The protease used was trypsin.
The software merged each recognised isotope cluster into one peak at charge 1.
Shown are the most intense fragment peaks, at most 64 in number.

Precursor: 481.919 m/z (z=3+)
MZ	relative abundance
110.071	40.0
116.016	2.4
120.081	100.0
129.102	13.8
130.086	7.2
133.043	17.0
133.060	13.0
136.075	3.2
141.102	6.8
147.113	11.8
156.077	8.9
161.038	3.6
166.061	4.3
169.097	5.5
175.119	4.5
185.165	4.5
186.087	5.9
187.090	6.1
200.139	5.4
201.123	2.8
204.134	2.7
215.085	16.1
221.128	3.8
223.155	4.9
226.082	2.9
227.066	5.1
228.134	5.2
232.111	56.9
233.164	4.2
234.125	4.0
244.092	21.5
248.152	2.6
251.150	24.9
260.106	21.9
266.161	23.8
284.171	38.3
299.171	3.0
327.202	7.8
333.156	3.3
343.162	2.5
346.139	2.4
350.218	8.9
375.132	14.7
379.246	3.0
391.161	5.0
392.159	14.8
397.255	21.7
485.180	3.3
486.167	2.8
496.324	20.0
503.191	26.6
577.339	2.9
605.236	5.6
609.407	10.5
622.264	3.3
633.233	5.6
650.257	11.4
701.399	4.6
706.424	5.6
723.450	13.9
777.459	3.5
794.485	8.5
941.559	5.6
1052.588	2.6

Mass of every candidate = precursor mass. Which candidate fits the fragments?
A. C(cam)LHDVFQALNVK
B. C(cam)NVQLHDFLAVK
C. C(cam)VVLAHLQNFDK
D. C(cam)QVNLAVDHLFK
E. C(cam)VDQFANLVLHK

Answer: E

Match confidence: 99%
Peak annotations: H immonium = 110.071 | F immonium = 120.081 | y1-H2O = 129.102 | y1-NH3 = 130.086 | a1 = 133.043 | y1 = 147.113 | int. AN = 186.087 | int. NL-CO = 200.139 | int. LH-CO = 223.155 | int. NL = 228.134 | a2 = 232.111 | int. DQ = 244.092 | int. LH = 251.150 | b2 = 260.106 | y2-H2O = 266.161 | y2 = 284.171 | int. ANL = 299.171 | int. NLV = 327.202 | int. FAN = 333.156 | int. VDQ = 343.162 | int. VLH = 350.218 | b3 = 375.132 | y3-H2O = 379.246 | int. DQF = 391.161 | y3 = 397.255 | b4-H2O = 485.180 | b4-NH3 = 486.167 | y4 = 496.324 | b4 = 503.191 | y5 = 609.407 | a5 = 622.264 | b5-NH3 = 633.233 | b5 = 650.257 | y6-NH3 = 706.424 | y6 = 723.450 | y7-NH3 = 777.459 | y7 = 794.485 | y8 = 941.559 | y9-NH3 = 1052.588